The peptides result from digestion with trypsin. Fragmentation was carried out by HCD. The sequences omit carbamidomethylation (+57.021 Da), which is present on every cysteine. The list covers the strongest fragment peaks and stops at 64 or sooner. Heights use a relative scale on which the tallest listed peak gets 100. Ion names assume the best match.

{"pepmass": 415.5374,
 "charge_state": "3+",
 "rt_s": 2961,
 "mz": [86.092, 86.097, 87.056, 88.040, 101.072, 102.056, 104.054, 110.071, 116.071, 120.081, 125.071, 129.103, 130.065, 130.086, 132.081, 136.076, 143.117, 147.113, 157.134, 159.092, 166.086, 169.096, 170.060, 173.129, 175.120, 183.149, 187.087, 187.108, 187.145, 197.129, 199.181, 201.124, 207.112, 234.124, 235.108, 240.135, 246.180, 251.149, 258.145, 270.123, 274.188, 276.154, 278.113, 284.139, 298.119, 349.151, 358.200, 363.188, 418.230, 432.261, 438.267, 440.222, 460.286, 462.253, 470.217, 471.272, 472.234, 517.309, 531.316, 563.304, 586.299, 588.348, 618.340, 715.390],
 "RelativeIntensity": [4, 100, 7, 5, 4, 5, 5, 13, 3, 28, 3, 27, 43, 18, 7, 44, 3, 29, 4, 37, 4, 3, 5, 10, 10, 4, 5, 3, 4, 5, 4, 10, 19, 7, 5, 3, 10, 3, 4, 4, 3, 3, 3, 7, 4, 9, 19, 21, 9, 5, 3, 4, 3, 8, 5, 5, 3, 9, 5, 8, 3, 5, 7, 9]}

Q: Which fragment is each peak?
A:
147.113,y1 +K
276.154,y2 +E
363.188,y3 +S
462.253,y4 +V
563.304,y5 +T
235.108,b2 +AY
349.151,b3 +N
129.103,y1-H2O
130.086,y1-NH3
258.145,y2-H2O
207.112,a2
87.056,imm. N
102.056,imm. E
120.081,imm. F
136.076,imm. Y
159.092,imm. W

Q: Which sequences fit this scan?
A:
1. AYNFWTVSEK (prob. 0.99)

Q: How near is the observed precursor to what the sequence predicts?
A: Expected m/z 415.5364; deviation +2.4 ppm.